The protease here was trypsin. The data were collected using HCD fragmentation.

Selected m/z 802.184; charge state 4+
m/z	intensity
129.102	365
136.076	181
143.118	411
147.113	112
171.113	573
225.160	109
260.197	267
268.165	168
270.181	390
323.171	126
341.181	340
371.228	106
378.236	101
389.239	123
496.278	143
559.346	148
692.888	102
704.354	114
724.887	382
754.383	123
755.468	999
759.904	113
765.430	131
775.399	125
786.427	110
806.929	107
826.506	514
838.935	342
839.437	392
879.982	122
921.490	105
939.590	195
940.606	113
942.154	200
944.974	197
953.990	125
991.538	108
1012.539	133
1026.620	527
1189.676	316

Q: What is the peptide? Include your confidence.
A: AVVLM(+15.99)SHLGRPDGVPMPDKYSLAPVAVELK
Match confidence: firm

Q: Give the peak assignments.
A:
  147.113 y1
  260.197 y2
  389.239 y3
  559.346 y5
  755.468 y7
  378.236 y7^2
  826.506 y8
  939.590 y9
  1026.620 y10
  1189.676 y11
  765.430 y14^2
  1012.539 y28^3
  171.113 b2
  270.181 b3
  754.383 b7
  724.887 b14^2
  838.935 b16^2
  944.974 b18^2
  129.102 y1-H2O
  371.228 y3-H2O
  143.118 a2
  268.165 internal APV
  341.181 internal PDK
  496.278 internal PVAVE
  136.076 imm. Y
  839.437 b16^2 13C

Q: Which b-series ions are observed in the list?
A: b2, b3, b7, b14, b16 and b18.